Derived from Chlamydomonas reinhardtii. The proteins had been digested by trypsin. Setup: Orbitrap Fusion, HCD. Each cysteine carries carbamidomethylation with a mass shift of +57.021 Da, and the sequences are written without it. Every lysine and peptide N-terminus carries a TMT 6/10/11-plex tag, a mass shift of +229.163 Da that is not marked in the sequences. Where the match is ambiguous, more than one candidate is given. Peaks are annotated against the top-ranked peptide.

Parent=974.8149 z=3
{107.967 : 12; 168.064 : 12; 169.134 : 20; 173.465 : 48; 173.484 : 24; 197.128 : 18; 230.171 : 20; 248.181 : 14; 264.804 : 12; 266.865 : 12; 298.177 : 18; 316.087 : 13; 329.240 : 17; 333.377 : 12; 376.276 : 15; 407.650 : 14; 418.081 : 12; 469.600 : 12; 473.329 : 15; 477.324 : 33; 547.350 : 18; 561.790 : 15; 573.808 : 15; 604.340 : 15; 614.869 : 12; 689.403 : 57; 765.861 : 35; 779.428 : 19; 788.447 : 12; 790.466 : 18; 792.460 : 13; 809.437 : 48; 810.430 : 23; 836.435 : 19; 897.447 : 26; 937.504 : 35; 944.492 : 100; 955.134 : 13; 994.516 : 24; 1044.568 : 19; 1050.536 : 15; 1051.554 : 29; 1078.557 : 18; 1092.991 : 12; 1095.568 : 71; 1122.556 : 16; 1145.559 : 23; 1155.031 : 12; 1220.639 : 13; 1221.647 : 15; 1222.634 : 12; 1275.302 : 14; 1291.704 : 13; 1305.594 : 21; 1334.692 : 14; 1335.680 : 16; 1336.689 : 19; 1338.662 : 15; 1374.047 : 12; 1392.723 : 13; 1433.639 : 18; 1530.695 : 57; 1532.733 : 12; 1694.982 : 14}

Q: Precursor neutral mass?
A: Neutral mass: 2921.423 Da; formula: (m/z − 1.00728) × 3.

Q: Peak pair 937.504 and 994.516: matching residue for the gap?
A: The match is glycine (G): gap 57.012, residue mass 57.021.

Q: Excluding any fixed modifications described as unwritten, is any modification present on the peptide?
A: No, nothing to report.

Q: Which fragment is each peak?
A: 230.171 tag ion | 298.177 internal TPV | 329.240 b1 | 547.350 b3 | 765.861 y14^2 | 809.437 b5 | 897.447 y8 | 937.504 b6 | 994.516 b7 | 1078.557 b8-NH3 | 1095.568 b8 | 1145.559 y10 | 1291.704 b10 | 1305.594 y11 | 1392.723 b11 | 1433.639 y13 | 1530.695 y14

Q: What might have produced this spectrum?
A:
* VFAFDQGTPVTPGACTFSSAINSYR: high, 99%

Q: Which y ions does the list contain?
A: y8, y10, y11, y13 and y14.

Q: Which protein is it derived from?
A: Fibrocystin-L (CHLRE_07g340450v5, A0A2K3DKH4), residues 3886 to 3910.

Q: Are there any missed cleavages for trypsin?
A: None were missed.